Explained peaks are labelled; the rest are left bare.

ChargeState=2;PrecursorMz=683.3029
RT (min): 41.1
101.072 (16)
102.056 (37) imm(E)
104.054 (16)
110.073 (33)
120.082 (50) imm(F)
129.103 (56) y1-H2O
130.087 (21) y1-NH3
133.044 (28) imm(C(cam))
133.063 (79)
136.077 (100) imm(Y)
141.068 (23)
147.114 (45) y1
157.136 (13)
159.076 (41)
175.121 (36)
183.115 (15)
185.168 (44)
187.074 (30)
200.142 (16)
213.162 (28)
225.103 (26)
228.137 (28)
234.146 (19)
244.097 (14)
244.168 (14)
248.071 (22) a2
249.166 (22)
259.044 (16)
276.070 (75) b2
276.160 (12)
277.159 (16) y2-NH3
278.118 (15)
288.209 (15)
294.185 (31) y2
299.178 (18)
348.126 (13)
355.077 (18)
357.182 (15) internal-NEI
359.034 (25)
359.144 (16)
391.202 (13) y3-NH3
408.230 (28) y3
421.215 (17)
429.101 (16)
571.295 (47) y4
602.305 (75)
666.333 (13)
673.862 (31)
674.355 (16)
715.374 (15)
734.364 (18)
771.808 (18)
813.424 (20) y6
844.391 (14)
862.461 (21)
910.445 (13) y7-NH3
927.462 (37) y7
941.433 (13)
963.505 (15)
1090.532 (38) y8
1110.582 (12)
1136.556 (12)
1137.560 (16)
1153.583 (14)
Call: DC(cam)YNEIYNFK
Estimated confidence: secure, 99%
Lower-ranked matches: none in contention
Modified residues: carbamidomethylation on C2
Intensity explained: 41%
Bonds covered: 7 of 9
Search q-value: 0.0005
Source protein: Transmembrane protein 87A (TMEM87A, Q8NBN3)
Protein positions: 88-97
Species: Homo sapiens
Measured neutral mass: 1364.591 Da
Specificity: one end was not made by the enzyme
Residues whose order the peaks leave open: D1-C2, E5-I6

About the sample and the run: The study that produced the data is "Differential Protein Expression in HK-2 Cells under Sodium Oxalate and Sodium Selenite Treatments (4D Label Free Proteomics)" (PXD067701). Organism: Homo sapiens. The sample: strain: HK-2; material: cells. Protein digestion was performed with trypsin. Which instrument and fragmentation? Q Exactive and HCD.